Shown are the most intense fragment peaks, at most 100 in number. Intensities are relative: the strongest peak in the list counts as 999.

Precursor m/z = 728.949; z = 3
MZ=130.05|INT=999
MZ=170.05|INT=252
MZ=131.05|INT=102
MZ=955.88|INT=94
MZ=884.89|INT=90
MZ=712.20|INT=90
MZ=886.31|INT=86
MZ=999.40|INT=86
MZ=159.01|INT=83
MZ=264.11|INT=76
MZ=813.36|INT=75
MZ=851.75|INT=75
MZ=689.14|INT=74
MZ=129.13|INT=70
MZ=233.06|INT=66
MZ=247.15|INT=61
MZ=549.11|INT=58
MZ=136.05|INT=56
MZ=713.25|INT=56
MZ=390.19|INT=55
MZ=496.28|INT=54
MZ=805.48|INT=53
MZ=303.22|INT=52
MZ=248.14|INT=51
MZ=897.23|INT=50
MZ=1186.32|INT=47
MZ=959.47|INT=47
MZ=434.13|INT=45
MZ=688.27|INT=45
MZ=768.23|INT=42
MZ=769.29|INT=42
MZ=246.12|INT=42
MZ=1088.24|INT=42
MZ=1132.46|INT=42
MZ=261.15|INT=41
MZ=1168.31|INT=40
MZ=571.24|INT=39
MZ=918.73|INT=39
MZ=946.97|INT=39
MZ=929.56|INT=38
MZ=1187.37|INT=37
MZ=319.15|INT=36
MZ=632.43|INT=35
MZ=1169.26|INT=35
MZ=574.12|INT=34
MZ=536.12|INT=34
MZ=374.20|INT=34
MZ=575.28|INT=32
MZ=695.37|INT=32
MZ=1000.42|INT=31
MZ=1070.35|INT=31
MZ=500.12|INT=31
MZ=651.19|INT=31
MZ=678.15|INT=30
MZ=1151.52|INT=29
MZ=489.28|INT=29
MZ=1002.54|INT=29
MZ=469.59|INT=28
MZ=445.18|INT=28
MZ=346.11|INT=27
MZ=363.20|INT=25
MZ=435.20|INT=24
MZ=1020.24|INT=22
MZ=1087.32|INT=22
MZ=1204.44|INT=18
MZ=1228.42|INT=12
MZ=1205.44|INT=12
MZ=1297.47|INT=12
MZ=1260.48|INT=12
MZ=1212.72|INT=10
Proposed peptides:
* EEEDGEEESEEDAGSM[Oxidation]LGAR | fairly high
Modified residues: oxidation on M16
Elemental formula: C83H129N23O44S
Calculated monoisotopic mass: 2183.8284 Da
Species: Mus musculus
Measured neutral mass: 2183.825 Da
Residues the ladder does not order: E3-G5, E7-S9, E10-G14, S15-L17, A19-R20
What each peak is: 130.05 b2++; 246.12 y2; 303.22 y3; 689.14 b6; 768.23 b14++; 813.36 y15++; 1151.52 y11

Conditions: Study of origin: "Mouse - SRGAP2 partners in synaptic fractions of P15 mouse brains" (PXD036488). Source organism: Mus musculus. Experimental condition: strain: Swiss; material: brain synaptic membrane fraction; time: postnatal day 15; extract: co-immunoprecipitation, on-bead tryptic digest. Proteins were subjected to digestion with trypsin. Mass spectrometer: Orbitrap Fusion. Fragmentation method: HCD. The fragment scans are low resolution (about ±0.5 m/z).